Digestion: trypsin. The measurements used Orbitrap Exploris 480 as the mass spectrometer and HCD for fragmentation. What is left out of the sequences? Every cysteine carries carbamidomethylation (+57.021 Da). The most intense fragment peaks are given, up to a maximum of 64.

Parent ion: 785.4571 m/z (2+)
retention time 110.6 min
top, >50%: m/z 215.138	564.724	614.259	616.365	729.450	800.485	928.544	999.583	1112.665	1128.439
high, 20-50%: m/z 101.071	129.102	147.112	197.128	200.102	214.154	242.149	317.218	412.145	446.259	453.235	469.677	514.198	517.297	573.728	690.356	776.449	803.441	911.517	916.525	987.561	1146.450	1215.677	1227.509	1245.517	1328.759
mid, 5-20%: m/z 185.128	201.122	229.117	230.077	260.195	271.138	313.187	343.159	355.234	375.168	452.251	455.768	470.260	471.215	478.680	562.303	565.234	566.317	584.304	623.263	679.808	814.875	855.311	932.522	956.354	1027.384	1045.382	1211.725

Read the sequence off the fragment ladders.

The precursor sits at m/z 785.4571 with charge 2+, so the neutral mass is 1568.900 Da.

Here is the y series, read from the C-terminus and starting from water plus a proton (19.018):
y1 147.112: +128.094 = K
y2 260.195: +113.083 = L/I
y? 562.303: +302.108 = a gap of unknown composition
y? 690.356: +128.053 = Q
y? 803.441: +113.085 = L/I
y? 916.525: +113.084 = L/I
y? 987.561: +71.036 = A
y? 1215.677: +228.116 = a mass that would fit D + L/I, or E + V
y? 1328.759: +113.082 = L/I
Step from the final y ion to the whole peptide (MH+): 241.15 = a mass that would fit L/I + Q

For the b series, read from the N-terminus and start from a proton (1.007):
b2 242.149: +241.142 = a mass that would fit L/I + Q
b3 355.234: +113.085 = L/I
b4 470.260: +115.026 = D

The complement of y 987.561 lies 113.09 from b 470.260: L/I

Combined: <241.142>LDLALLQ<302.108>LK. These steps give only the mass of each gap. L is written for L/I.

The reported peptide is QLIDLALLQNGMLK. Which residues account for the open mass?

241.142 Da is QL, whose residues add up to 241.143.
302.108 Da is NGM, whose residues add up to 302.105.
Peptide mass: 1568.896 Da (calculated).

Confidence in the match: 99%
Fragment assignments:
| m/z | ion |
|---|---|
| 147.112 | y1 |
| 260.195 | y2 |
| 562.303 | y5 |
| 690.356 | y6 |
| 803.441 | y7 |
| 916.525 | y8 |
| 987.561 | y9 |
| 1215.677 | y11 |
| 1328.759 | y12 |
| 242.149 | b2 |
| 355.234 | b3 |
| 470.260 | b4 |
| 129.102 | y1-H2O |
| 452.251 | b4-H2O |
| 453.235 | b4-NH3 |
| 566.317 | b5-NH3 |
| 101.071 | a1 |
| 214.154 | a2 |
| 776.449 | prec-H2O^2 |